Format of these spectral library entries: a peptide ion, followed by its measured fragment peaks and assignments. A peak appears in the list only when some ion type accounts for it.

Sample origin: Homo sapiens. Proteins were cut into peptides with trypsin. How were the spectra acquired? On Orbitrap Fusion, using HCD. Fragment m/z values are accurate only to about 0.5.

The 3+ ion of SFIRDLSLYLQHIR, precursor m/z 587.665
120.17 6.0 Imm-F
136.10 100.0 Imm-Y
175.15 23.8 y1
207.15 15.3 a2
213.26 11.4 y3++
288.22 14.4 y2
310.34 3.9 b5++
333.86 19.2 y5++
410.41 5.1 b7++
415.43 23.3 y6++
425.32 42.8 y3
426.32 11.3 y3 M+1
535.33 6.1 y4-H2O
536.33 10.8 y4-NH3
553.34 71.2 y4
554.30 20.6 y4 M+1
619.33 9.0 b5
649.43 6.4 y5-NH3
666.46 63.1 y5
667.41 24.8 y5 M+1
732.48 8.8 b6
801.46 19.4 b7-H2O
802.47 10.6 b7-H2O M+1
819.45 49.9 b7
820.42 21.5 b7 M+1
829.50 42.9 y6
830.53 20.1 y6 M+1
932.58 74.4 b8
933.54 33.0 b8 M+1
942.55 7.6 y7
1029.65 4.3 y8
1095.56 38.1 b9
1096.58 25.1 b9 M+1
1208.66 8.2 b10
1209.69 7.4 b10 M+1
1336.78 5.3 b11
Est. probability: 99%